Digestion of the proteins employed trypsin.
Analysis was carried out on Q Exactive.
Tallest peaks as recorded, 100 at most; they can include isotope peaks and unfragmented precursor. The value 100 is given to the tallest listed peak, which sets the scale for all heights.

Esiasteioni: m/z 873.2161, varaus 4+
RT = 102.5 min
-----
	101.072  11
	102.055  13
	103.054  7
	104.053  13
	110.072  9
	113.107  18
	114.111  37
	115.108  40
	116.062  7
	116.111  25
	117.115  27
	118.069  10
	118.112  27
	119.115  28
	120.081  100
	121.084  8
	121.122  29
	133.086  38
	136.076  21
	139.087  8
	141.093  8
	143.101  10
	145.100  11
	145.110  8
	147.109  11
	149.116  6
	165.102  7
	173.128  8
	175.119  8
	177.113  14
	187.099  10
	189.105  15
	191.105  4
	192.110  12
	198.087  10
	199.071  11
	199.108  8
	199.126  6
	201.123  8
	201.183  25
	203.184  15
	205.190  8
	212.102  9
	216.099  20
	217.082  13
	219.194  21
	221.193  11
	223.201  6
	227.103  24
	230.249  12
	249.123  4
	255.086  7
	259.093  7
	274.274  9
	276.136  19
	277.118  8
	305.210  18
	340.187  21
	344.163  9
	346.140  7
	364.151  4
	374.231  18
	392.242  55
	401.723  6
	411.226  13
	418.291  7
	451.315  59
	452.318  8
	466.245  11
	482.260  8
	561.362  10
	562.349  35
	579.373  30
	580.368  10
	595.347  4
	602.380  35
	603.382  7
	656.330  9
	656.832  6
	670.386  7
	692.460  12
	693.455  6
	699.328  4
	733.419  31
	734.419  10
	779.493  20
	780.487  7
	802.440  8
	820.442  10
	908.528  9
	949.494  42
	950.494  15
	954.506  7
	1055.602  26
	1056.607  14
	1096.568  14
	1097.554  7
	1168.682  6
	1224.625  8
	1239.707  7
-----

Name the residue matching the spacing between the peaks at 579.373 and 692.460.
Delta = 113.087; match: leucine or isoleucine (L/I) (residue mass 113.084).

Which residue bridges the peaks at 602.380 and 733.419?
Peak-to-peak difference 131.039; matches methionine (M), residue mass 131.040.

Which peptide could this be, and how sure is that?
1. [iTRAQ8plex]-SPLMSEFQSQISSNPELAAIFESIQK[iTRAQ8plex]	0.99

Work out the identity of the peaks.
{"101.072": "immonium Q", "102.055": "immonium E", "104.053": "immonium M", "113.107": "reporter ion", "114.111": "reporter ion", "115.108": "reporter ion", "116.111": "reporter ion", "117.115": "reporter ion", "118.112": "reporter ion", "119.115": "reporter ion", "121.122": "reporter ion", "305.210": "cleaved tag", "340.187": "internal-PEL", "346.140": "internal-SEF-H2O", "364.151": "internal-SEF", "392.242": "b1", "411.226": "internal-PELA", "451.315": "y1", "452.318": "y1+i", "482.260": "internal-PELAA", "561.362": "y2-H2O", "562.349": "y2-NH3", "579.373": "y2", "602.380": "b3", "603.382": "b3+i", "692.460": "y3", "733.419": "b4", "734.419": "b4+i", "779.493": "y4", "802.440": "b5-H2O", "820.442": "b5", "908.528": "y5", "949.494": "b6", "950.494": "b6+i", "1055.602": "y6", "1056.607": "y6+i", "1096.568": "b7", "1168.682": "y7", "1224.625": "b8", "1239.707": "y8"}

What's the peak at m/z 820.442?
You are looking at b5 at m/z 820.442, which corresponds to the first 5 residues (SPLMS), charge 1+.

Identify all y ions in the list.
y1, y2, y3, y4, y5, y6, y7 and y8.

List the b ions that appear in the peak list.
b1, b3, b4, b5, b6, b7 and b8.

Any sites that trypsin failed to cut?
Missed cleavages: none.